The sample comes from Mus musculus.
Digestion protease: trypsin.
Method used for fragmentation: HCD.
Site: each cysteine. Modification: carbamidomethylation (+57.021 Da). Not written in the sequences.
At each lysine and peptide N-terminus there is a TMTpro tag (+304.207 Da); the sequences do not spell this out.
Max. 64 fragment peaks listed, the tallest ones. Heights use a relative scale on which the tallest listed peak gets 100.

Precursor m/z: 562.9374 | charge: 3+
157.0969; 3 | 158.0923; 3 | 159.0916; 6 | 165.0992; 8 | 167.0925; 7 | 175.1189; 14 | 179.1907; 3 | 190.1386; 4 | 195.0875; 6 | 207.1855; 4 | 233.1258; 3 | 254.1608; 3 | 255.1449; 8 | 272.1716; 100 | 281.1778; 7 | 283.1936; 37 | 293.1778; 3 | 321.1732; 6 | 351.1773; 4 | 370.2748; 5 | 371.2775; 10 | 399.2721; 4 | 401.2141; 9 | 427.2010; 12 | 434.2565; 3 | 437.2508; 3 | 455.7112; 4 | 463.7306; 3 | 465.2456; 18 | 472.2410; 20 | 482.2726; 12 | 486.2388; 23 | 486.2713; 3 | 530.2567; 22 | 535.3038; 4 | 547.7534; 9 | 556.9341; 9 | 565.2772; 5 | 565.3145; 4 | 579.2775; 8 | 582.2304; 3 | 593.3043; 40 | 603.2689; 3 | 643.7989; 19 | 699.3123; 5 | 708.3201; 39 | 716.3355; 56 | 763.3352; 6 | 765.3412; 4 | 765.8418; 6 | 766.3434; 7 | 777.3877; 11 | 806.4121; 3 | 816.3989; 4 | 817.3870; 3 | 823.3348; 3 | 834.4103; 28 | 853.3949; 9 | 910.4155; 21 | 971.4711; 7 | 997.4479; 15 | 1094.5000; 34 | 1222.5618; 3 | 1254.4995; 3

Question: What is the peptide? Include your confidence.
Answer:
- CQPSGHWEEPR | secure

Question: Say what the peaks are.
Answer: y1-NH3 (158.0923) | imm. W (159.0916) | internal GH-CO (167.0925) | y1 (175.1189) | internal GH (195.0875) | y2-H2O (254.1608) | y2-NH3 (255.1449) | y2 (272.1716) | y3 (401.2141) | y6²⁺ (427.2010) | a1 (437.2508) | y7²⁺ (455.7112) | b1 (465.2456) | b6²⁺ (486.2388) | y4 (530.2567) | y9²⁺ (547.7534) | precursor-H2O³⁺ (556.9341) | a2 (565.3145) | b7²⁺ (579.2775) | internal HWEE (582.2304) | b2 (593.3043) | y10-NH3²⁺ (603.2689) | b8²⁺ (643.7989) | y5-NH3 (699.3123) | b9²⁺ (708.3201) | y5 (716.3355) | b4 (777.3877) | a5 (806.4121) | b5-H2O (816.3989) | b5-NH3 (817.3870) | b5 (834.4103) | y6 (853.3949) | y7 (910.4155) | b6 (971.4711) | y8 (997.4479) | y9 (1094.5000) | y10 (1222.5618)

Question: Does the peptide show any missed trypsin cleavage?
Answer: No missed sites.

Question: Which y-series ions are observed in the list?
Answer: y1, y2, y3, y4, y5, y6, y7, y8, y9 and y10.

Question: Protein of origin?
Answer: Aggrecan core protein (Acan, Q61282), residues 2092 to 2102.